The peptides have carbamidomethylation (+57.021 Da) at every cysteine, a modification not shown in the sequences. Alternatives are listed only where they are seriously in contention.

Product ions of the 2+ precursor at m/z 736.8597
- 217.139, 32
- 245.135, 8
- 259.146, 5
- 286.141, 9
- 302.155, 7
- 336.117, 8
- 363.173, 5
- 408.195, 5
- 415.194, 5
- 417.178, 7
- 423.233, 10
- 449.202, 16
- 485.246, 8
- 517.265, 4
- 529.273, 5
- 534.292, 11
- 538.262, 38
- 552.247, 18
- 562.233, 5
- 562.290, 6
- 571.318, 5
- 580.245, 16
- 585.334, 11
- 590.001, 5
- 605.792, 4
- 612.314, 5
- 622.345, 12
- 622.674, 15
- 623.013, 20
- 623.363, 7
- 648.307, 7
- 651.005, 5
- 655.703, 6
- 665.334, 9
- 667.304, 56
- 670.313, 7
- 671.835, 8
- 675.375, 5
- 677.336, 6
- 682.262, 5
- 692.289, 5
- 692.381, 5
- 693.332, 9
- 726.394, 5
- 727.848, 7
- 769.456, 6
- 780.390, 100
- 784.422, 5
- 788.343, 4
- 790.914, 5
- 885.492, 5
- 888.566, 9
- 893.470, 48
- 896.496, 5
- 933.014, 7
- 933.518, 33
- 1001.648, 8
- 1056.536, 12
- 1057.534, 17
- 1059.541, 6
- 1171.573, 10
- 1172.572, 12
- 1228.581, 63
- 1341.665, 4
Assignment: MIGDYLLEDFTR - 0.99
Molecular formula: C66H101N15O21S | Calculated monoisotopic mass: 1471.7017 Da | Intensity explained: 62% | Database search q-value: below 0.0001 | Precursor neutral mass: 1471.705 Da | Stretches of unproven order: F10-R12
Assigned peaks: 217.139 -> a2, 245.135 -> b2, 286.141 -> int IGD, 302.155 -> b3, 336.117 -> int GDY, 417.178 -> b4, 423.233 -> y3, 449.202 -> int IGDY, 538.262 -> y4, 552.247 -> a5, 562.233 -> b5-H2O, 580.245 -> b5, 605.792 -> y10-H2O++, 665.334 -> a6, 667.304 -> y5, 693.332 -> b6, 727.848 -> prec-H2O++, 780.390 -> y6, 893.470 -> y7, 1056.536 -> y8, 1171.573 -> y9, 1172.572 -> y9 13C, 1228.581 -> y10, 1341.665 -> y11

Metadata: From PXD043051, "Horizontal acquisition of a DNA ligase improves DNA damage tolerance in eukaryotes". The origin of the sample is Adineta vaga. Experimental condition: material: whole animal soluble protein extract. Digestion enzyme: trypsin. Spectrometer: timsTOF Pro.